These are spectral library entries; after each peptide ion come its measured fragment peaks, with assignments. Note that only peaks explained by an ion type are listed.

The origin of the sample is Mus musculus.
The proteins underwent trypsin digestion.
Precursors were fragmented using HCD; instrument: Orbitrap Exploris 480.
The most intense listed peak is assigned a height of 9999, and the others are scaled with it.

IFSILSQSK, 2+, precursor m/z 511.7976
    120.081 [9999] <Imm-F>
    762.436 [7641] <y7>
    233.165 [5375] <a2>
    562.318 [3547] <y5>
    449.236 [3415] <y4>
    909.504 [3066] <y8>
    129.103 [2944] <y1-H2O>
    675.402 [1518] <y6>
    173.128 [1509] <internal SI-CO>
    234.143 [1498] <y2>
    362.202 [1494] <y3>
    201.124 [1377] <internal SI>
    330.182 [1297] <b3-H2O>
    261.163 [1106] <b2>
Match probability: 0.99

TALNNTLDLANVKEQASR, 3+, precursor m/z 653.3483
    173.092 [9999] <b2>
    1230.647 [5986] <y11>
    931.500 [5967] <y8>
    836.933 [5409] <y15++>
    718.384 [5357] <y6>
    1002.536 [5228] <y9>
    672.368 [5162] <y12++>
    615.827 [4623] <y11++>
    722.887 [4056] <y13++>
    590.289 [3901] <y5>
    1115.632 [3832] <y10>
    779.905 [3377] <y14++>
    175.120 [3184] <y1>
    1343.730 [3055] <y12>
    828.421 [2924] <y15-NH3++>
Match probability: 0.99